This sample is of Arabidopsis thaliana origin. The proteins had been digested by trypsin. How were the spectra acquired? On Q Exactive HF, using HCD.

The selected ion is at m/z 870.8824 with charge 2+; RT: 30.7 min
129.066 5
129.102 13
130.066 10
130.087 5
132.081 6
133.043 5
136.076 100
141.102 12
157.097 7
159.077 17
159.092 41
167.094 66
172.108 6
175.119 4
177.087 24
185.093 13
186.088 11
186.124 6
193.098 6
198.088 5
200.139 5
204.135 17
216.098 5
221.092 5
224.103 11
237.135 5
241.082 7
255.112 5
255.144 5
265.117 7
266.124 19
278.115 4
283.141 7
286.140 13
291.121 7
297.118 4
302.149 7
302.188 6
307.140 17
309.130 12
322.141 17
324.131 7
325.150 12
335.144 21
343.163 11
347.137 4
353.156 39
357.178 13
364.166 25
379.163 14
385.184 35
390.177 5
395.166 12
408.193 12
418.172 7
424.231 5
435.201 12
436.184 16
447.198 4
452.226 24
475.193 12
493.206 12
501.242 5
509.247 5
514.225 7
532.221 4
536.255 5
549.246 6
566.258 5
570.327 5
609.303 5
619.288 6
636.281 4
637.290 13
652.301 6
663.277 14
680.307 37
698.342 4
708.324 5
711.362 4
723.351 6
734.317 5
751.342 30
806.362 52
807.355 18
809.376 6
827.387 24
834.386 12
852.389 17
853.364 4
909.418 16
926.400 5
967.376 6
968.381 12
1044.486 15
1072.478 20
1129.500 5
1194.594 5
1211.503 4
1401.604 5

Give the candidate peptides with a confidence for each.
NTHVGGGGATGYGTGGGYTG [confident]

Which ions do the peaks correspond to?
136.08 is Imm-Y | 159.08 is y2-H2O | 177.09 is y2 | 186.09 is internal-GGA | 198.09 is b2-H2O | 216.10 is b2 | 278.12 is internal-GYG | 322.14 is y3-H2O | 335.14 is b3-H2O | 353.16 is b3 | 379.16 is y4-H2O | 424.23 is a4 | 435.20 is b4-NH3 | 436.18 is y5-H2O | 452.23 is b4 | 493.21 is y6-H2O | 509.25 is b5 | 549.25 is b6-NH3 | 566.26 is b6 | 663.28 is b8-NH3 | 680.31 is b8 | 723.35 is a9 | 734.32 is b9-NH3 | 751.34 is b9 | 834.39 is b10-H2O | 852.39 is b10 | 909.42 is b11 | 1044.49 is a12 | 1072.48 is b12 | 1129.50 is b13 | 1401.60 is b17

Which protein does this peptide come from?
Late embryogenesis abundant protein 46 (LEA46, Q9FG31), residues 139 to 158.

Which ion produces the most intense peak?
Ion: Imm-Y. m/z: 136.076. Corresponds to the immonium ion of tyrosine.

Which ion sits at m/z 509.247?
That's b5 at m/z 509.247, in other words the first 5 residues (NTHVG), charge 1+.